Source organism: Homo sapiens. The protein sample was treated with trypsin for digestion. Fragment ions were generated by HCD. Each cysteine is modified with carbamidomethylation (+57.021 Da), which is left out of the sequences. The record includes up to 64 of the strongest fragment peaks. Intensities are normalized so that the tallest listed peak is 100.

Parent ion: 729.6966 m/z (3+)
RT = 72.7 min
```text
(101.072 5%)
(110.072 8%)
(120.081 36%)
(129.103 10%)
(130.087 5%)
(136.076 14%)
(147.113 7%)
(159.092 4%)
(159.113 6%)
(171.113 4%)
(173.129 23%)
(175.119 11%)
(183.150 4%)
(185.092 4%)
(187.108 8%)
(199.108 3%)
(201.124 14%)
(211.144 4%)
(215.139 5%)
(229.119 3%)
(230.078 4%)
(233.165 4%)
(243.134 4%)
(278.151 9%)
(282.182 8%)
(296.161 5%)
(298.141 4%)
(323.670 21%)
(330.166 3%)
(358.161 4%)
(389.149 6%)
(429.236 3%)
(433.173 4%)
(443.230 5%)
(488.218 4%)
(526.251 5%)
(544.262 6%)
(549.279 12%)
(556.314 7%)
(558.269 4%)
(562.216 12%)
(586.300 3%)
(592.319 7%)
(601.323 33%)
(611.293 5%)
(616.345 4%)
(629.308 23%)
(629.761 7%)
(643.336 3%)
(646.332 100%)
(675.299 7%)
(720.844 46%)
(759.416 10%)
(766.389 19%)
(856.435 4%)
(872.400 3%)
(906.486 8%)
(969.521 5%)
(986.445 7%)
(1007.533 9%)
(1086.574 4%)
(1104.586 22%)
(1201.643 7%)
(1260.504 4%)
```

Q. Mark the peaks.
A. 646.332 y5, 120.081 F immonium, 601.323 y10^2, 629.308 y5-NH3, 173.129 internal SL-CO, 1104.586 y9, 323.670 y5^2, 136.076 Y immonium, 201.124 internal SL, 549.279 y4, 175.119 y1, 759.416 y6, 278.151 internal PPT-H2O, 1007.533 y8, 187.108 b2, 282.182 b3-H2O, 906.486 y7, 986.445 b9, 1201.643 y10, 592.319 y10-H2O^2, 556.314 internal PPTFI, 544.262 b5, 159.113 a2, 443.230 internal PPTF, 215.139 internal LE-CO, 526.251 b5-H2O, 296.161 internal PPT, 243.134 internal LE, 183.150 internal IP-CO, 230.078 internal ND, 358.161 internal LED, 211.144 internal IP, 1086.574 y9-H2O, 171.113 internal PT-CO, 330.166 internal SLE, 643.336 b6, 872.400 b8, 429.236 b4, 199.108 internal PT

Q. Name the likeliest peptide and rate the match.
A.
#1 VSLEDVNDNPPTFIPPNYR - 0.99

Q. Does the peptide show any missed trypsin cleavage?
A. Count: 0.

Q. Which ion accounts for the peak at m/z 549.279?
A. The ion observed at m/z 549.279 is y4. It represents the last 4 residues (PNYR), charge 1+.

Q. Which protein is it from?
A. Protocadherin Fat 1 (FAT1, Q14517), residues 915 to 933.